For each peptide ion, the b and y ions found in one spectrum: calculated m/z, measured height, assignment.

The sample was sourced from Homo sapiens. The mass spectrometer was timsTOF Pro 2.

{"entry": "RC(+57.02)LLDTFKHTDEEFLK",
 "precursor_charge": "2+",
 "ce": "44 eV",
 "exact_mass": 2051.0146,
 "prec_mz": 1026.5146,
 "x": [260.197, 407.265, 543.307, 658.334, 1018.484, 1387.679],
 "rel_int": [1000, 941, 314, 451, 510, 529],
 "ann": ["y2", "y3", "b4", "b5", "y8", "b11"]}

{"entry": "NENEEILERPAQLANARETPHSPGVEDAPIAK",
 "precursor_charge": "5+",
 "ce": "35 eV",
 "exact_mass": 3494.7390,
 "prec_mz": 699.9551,
 "x": [428.287, 498.772, 499.324, 542.288, 659.344, 743.393, 887.958, 899.483, 996.536, 1083.568],
 "rel_int": [419, 1000, 737, 175, 444, 213, 844, 500, 438, 231],
 "ann": ["y4", "y10^2", "y5", "y11^2", "y13^2", "y7", "y17^2", "y9", "y10", "y11"]}

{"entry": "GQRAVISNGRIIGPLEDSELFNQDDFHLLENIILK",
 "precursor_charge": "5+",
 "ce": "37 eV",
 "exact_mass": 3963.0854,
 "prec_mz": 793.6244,
 "x": [313.193, 576.833, 600.408, 620.377, 625.378, 633.375, 661.886, 677.890, 712.410, 735.404, 766.955, 799.433, 826.453, 831.476, 842.535, 856.454, 888.989, 929.989, 932.505, 955.619, 986.531, 997.027, 1039.576, 1051.052, 1053.569, 1092.678, 1127.103, 1152.081, 1216.603, 1354.773, 1406.724, 1597.858],
 "rel_int": [785, 411, 183, 343, 215, 616, 443, 525, 511, 498, 835, 416, 375, 498, 370, 397, 548, 1000, 443, 320, 425, 402, 507, 452, 448, 137, 110, 343, 530, 128, 347, 457],
 "ann": ["b6^2", "b11^2", "y5", "y10^2", "b6", "b12^2", "b13^2", "y11^2", "b7", "y12^2", "b15^2", "y13^2", "b8", "b16^2", "y7", "y14^2", "b17^2", "y15^2", "b18^2", "y8", "y16^2", "b19^2", "b10", "y17^2", "b20^2", "y9", "b21^2", "y19^2", "y20^2", "y11", "y24^2", "y13"]}

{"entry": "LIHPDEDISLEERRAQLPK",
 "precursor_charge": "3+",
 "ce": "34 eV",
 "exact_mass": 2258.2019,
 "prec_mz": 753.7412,
 "x": [364.234, 434.777, 499.299, 720.420, 820.384, 842.455, 868.548, 948.495, 1017.024, 1133.584],
 "rel_int": [669, 571, 747, 275, 326, 425, 219, 1000, 348, 197],
 "ann": ["b3", "y7^2", "y8^2", "y12^2", "b7", "y14^2", "y7", "y16^2", "y17^2", "b10"]}

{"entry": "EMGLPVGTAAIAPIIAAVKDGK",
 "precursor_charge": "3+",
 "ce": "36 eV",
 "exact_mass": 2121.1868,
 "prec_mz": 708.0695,
 "x": [318.112, 319.161, 431.196, 447.256, 506.314, 541.832, 546.325, 617.362, 627.317, 633.893, 688.399, 748.446, 797.980, 801.483, 846.506, 856.423, 914.567, 927.460, 931.559, 1011.620, 1040.545, 1082.657, 1111.582, 1195.741, 1337.815, 1495.884, 1594.953],
 "rel_int": [517, 449, 423, 217, 543, 322, 562, 288, 322, 165, 240, 648, 412, 232, 1000, 281, 198, 214, 266, 637, 180, 483, 183, 285, 94, 262, 79],
 "ann": ["b3", "y3", "b4", "y4", "y10^2", "y11^2", "y5", "y6", "b6", "y13^2", "y7", "y16^2", "y17^2", "y8", "y18^2", "b9", "y9", "b10", "y20^2", "y10", "b11", "y11", "b12", "y12", "y14", "y16", "y17"]}

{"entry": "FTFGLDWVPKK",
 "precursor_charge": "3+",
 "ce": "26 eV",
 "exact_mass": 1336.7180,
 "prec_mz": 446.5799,
 "x": [249.123, 275.208, 372.261, 453.213, 471.329, 545.308, 566.297, 657.408, 772.435, 867.404, 885.519, 942.541],
 "rel_int": [659, 500, 841, 232, 488, 1000, 274, 823, 488, 293, 585, 549],
 "ann": ["b2", "y2", "y3", "b4", "y4", "y9^2", "b5", "y5", "y6", "b7", "y7", "y8"]}

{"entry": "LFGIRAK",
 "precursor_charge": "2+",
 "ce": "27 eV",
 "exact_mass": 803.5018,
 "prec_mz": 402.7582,
 "x": [374.251, 487.335, 544.357, 587.366, 691.425],
 "rel_int": [112, 209, 1000, 109, 977],
 "ann": ["y3", "y4", "y5", "b5", "y6"]}

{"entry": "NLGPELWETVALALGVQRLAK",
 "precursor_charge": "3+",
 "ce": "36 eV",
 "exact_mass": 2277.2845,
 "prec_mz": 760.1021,
 "x": [285.156, 487.335, 511.251, 534.848, 615.394, 624.335, 714.462, 734.946, 771.484, 827.986, 884.528, 884.568, 949.049, 955.605, 974.536, 997.575, 1026.086, 1031.078, 1068.689, 1082.628, 1139.726, 1339.842, 1654.964],
 "rel_int": [309, 247, 309, 569, 269, 273, 359, 323, 292, 336, 646, 242, 444, 426, 139, 480, 1000, 211, 305, 139, 256, 179, 179],
 "ann": ["b3", "y4", "b5", "y10^2", "y5", "b6", "y6", "y14^2", "y7", "y15^2", "y16^2", "y8", "y17^2", "y9", "b18^2", "y18^2", "y19^2", "b19^2", "y10", "y20^2", "y11", "y13", "y15"]}